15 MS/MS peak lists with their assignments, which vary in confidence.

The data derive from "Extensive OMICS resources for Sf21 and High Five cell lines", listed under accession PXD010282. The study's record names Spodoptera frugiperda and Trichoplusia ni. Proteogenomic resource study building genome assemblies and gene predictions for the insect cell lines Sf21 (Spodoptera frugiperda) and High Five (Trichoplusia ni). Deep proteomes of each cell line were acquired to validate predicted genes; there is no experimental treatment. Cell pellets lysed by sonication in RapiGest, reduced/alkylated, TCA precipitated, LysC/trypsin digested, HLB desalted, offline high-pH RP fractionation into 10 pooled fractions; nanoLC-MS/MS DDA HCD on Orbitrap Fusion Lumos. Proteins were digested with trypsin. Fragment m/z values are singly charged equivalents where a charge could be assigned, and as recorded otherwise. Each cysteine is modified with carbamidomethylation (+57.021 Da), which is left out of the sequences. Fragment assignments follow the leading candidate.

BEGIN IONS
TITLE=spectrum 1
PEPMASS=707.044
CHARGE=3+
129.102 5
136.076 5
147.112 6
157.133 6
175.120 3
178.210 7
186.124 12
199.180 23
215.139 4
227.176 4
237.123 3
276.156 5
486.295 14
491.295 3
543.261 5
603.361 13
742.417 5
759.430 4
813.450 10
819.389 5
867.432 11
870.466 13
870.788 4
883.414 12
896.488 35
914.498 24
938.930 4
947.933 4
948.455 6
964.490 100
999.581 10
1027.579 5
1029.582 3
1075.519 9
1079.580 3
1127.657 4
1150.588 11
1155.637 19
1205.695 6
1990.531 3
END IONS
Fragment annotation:
147.11,y1 +K
867.43,y7
964.49,y8 +P
742.42,b6
813.45,b7 +A
914.50,b8 +T
1027.58,b9 +L
1155.64,b10 +Q
129.10,y1-H2O
1075.52,y9-NH3
896.49,b8-H2O
999.58,a9
215.14,internal-LT
136.08,immonium Y
Suggested sequence: ERELTLATLQPPANYFQK - highly likely, 90%

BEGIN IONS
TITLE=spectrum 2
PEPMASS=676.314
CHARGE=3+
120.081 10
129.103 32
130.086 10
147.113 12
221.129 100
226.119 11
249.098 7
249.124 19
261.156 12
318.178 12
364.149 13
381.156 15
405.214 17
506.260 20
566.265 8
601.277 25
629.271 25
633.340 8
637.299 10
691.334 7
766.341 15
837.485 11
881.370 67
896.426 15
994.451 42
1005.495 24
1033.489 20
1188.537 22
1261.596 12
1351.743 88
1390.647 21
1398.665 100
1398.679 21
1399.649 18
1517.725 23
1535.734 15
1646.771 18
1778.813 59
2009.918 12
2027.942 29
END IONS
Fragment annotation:
147.11,y1 +K
261.16,y2 +N
318.18,y3 +G
405.21,y4 +S
506.26,y5 +T
637.30,y6 +M
766.34,y7 +E
881.37,y8 +D
994.45,y9 +L
566.27,y10^2+ +H
1188.54,y11 +G
1398.67,y13 +PL
1535.73,y14 +H
1778.81,y16 +DQ
249.12,b2 +TF
364.15,b3 +D
629.27,b5 +QH
896.43,b8 +PLG
1033.49,b9 +H
1261.60,b11 +LD
1390.65,b12 +E
129.10,y1-H2O
130.09,y1-NH3
691.33,y13-NH3^2+
1517.73,y14-H2O
1646.77,y15-NH3
221.13,a2
601.28,a5
1005.50,a9
633.34,internal-PLGHLD
120.08,immonium F
Suggested sequence: TFDQHPLGHLDEMTSGNK - almost certain, 99%

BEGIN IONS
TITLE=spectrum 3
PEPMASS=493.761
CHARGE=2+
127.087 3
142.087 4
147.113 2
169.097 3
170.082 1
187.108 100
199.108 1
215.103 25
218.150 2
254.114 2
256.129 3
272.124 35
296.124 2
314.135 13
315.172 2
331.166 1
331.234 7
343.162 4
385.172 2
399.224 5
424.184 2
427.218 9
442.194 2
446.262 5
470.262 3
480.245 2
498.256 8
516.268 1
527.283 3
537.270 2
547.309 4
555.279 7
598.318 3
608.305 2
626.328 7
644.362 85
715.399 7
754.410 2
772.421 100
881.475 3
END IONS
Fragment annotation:
147.11,y1 +K
218.15,y2 +A
331.23,y3 +L
446.26,y4 +D
547.31,y5 +T
644.36,y6 +P
715.40,y7 +A
772.42,y8 +G
215.10,b2 +DV
272.12,b3 +G
343.16,b4 +A
754.41,y8-H2O
254.11,b3-H2O
187.11,a2
169.10,internal-AP
199.11,internal-PT
296.12,internal-PTD-H2O
314.14,internal-PTD
385.17,internal-APTD
427.22,internal-PTDL
498.26,internal-PTDLA
Suggested sequence: DVGAPTDLAK - almost certain, 99%

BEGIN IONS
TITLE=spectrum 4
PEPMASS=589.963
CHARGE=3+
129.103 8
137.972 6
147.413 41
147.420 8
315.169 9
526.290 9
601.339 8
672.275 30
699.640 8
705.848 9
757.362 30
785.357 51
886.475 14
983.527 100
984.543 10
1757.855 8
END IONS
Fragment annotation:
601.34,y6
886.48,y9 +GLD
983.53,y10 +P
672.28,b7
785.36,b8 +L
129.10,y1-H2O
757.36,a8
Suggested sequence: GDRGNDGLPGLDGRPGSK - about even, 60%

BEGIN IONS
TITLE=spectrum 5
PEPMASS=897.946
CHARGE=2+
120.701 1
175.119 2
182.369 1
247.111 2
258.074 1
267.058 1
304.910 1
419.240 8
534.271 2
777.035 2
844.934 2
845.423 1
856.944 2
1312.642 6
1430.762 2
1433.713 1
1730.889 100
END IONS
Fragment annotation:
175.12,y1 +R
419.24,y3 +IM
534.27,y4 +D
247.11,b2 +VM[+15.9949]
1312.64,b13-CH4SO
Suggested sequence: VM[+15.9949]VTTGGTNLRDDIMR - highly likely, 90%

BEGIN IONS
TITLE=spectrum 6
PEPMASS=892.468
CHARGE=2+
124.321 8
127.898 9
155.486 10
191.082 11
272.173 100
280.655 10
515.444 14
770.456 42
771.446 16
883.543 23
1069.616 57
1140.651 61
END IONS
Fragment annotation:
272.17,y2 +PR
770.46,y7
883.54,y8 +L
1069.62,y9 +W
1140.65,y10 +A
Suggested sequence: SAGDAELAWLSAQLVPR - highly likely, 90%

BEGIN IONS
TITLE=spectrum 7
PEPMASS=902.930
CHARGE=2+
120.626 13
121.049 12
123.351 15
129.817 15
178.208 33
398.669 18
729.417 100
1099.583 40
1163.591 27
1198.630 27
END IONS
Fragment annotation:
729.42,y6
1163.59,y9 +TWM[+15.9949]
1099.58,y9-CH4SO
Suggested sequence: GQDNQVTWM[+15.9949]PLEDKK - about even, 60%

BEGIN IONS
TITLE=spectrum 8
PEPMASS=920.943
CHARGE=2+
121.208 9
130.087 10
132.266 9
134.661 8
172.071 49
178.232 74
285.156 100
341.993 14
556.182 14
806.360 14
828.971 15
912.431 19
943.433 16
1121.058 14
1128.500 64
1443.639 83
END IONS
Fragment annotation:
806.36,y8
943.43,y9 +H
1128.50,y11 +GQ
1443.64,y14 +SEV
172.07,b2 +NG
285.16,b3 +L
130.09,y1-NH3
912.43,p-NH3^2+
Suggested sequence: NGLISEVGQHSNNAEGSK - highly likely, 90%

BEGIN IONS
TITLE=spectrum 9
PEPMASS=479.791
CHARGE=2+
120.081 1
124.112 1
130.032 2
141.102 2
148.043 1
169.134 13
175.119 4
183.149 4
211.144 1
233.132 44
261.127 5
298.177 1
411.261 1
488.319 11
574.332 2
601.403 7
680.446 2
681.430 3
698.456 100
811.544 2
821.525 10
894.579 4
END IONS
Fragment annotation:
175.12,y1 +R
488.32,y4 +SLL
601.40,y5 +L
698.46,y6 +P
811.54,y7 +L
261.13,b2 +M[+15.9949]L
680.45,y6-H2O
681.43,y6-NH3
233.13,a2
183.15,internal-LP-CO
211.14,internal-LP
298.18,internal-PLS
411.26,internal-LPLS
Suggested sequence: M[+15.9949]LPLSLLR - almost certain, 99%

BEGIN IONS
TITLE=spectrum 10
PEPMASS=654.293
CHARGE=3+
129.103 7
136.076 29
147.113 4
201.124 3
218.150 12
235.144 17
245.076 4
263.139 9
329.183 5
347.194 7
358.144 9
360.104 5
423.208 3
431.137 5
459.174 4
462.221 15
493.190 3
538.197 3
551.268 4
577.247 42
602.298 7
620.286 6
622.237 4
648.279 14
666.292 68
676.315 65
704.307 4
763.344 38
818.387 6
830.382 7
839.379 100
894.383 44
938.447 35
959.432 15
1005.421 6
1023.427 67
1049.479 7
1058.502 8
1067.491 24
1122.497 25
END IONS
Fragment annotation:
147.11,y1 +K
218.15,y2 +A
347.19,y3 +E
462.22,y4 +D
577.25,y5 +D
676.32,y6 +V
839.38,y7 +Y
938.45,y8 +V
1067.49,y9 +E
423.21,b3 +KFM[+15.9949]
551.27,b4 +Q
666.29,b5 +D
763.34,b6 +P
894.38,b7 +M
1023.43,b8 +E
1122.50,b9 +V
129.10,y1-H2O
201.12,y2-NH3
329.18,y3-H2O
1049.48,y9-H2O
602.30,b5-CH4SO
830.38,b7-CH4SO
959.43,b8-CH4SO
1005.42,b8-H2O
1058.50,b9-CH4SO
235.14,internal-VY-CO
245.08,internal-DE
263.14,internal-VY
358.14,internal-PME
360.10,internal-DDE
459.17,internal-VDDE
493.19,internal-YVDD
538.20,internal-FM[+15.9949]QD
136.08,immonium Y
Suggested sequence: KFM[+15.9949]QDPMEVYVDDEAK - almost certain, 99%

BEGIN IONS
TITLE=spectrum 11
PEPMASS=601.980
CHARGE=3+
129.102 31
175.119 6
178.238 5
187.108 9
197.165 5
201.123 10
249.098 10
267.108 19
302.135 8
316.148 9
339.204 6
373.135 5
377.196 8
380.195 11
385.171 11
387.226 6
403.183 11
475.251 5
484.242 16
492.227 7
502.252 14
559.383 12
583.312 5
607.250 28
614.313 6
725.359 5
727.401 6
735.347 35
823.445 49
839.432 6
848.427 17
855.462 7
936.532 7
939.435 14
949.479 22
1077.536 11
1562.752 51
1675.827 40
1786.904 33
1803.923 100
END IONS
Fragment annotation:
175.12,y1 +R
377.20,y3 +MA
492.23,y4 +D
607.25,y5 +D
735.35,y6 +K
848.43,y7 +L
949.48,y8 +T
475.25,y8^2+
1077.54,y9 +Q
1562.75,y13
1675.83,y14 +L
614.31,b5
727.40,b6 +L
855.46,b7 +Q
339.20,b3-NH3
1803.92,p
373.14,internal-NEE
Suggested sequence: KLNEELQTLKDDMAR - almost certain, 99%

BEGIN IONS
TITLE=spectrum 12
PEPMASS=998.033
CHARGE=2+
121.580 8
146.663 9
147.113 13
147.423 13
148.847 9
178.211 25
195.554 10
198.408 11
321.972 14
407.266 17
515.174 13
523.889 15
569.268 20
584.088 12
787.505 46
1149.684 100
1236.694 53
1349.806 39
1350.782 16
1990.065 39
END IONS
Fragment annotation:
147.11,y1 +K
407.27,y3 +FL
787.51,y7
1149.68,y10 +PQH
1236.69,y11 +S
1349.81,y12 +L
515.17,b5-H2O
Suggested sequence: ESDNSILSPQHPAIVFLK - highly likely, 90%

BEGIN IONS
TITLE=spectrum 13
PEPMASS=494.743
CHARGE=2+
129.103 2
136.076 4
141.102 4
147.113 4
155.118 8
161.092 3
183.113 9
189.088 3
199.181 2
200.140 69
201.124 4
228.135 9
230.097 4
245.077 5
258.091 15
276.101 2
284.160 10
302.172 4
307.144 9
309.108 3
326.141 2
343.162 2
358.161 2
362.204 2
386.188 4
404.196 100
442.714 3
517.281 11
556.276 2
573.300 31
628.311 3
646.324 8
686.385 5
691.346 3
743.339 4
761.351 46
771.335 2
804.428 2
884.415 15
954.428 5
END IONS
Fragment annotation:
147.11,y1 +K
307.14,y2 +C
404.20,y3 +P
517.28,y4 +I
646.32,y5 +E
761.35,y6 +D
228.14,b2 +NI
343.16,b3 +D
129.10,y1-H2O
386.19,y3-H2O
628.31,y5-H2O
743.34,y6-H2O
200.14,a2
230.10,internal-PC-CO
245.08,internal-DE
258.09,internal-PC
358.16,internal-IDE
Suggested sequence: NIDEIPCK - almost certain, 99%

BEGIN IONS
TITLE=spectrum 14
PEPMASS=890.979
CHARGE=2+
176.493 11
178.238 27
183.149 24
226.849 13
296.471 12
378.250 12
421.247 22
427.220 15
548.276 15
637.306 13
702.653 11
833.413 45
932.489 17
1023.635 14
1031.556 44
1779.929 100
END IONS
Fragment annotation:
548.28,y4
833.41,y7 +GDI
932.49,y8 +V
1031.56,y9 +V
421.25,b4
427.22,internal-PISE
Suggested sequence: [-17.0265]-QVPISEIVVGDICQIK - highly likely, 90%

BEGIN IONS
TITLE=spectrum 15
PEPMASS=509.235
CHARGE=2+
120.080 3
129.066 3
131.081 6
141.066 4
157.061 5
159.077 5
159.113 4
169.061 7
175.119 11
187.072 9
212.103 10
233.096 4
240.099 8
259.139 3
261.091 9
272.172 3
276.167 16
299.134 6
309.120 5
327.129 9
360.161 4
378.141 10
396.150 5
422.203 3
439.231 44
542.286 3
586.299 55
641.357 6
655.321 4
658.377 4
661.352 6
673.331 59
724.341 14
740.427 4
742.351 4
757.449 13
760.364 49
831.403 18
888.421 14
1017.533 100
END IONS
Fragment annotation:
175.12,y1 +R
276.17,y2 +T
439.23,y3 +Y
586.30,y4 +F
673.33,y5 +S
760.36,y6 +S
831.40,y7 +A
888.42,y8 +G
187.07,b2 +EG
259.14,y2-NH3
422.20,y3-NH3
655.32,y5-H2O
742.35,y6-H2O
169.06,b2-H2O
240.10,b3-H2O
327.13,b4-H2O
159.08,a2
129.07,internal-GA
120.08,immonium F
Suggested sequence: EGASSFYTR - almost certain, 99%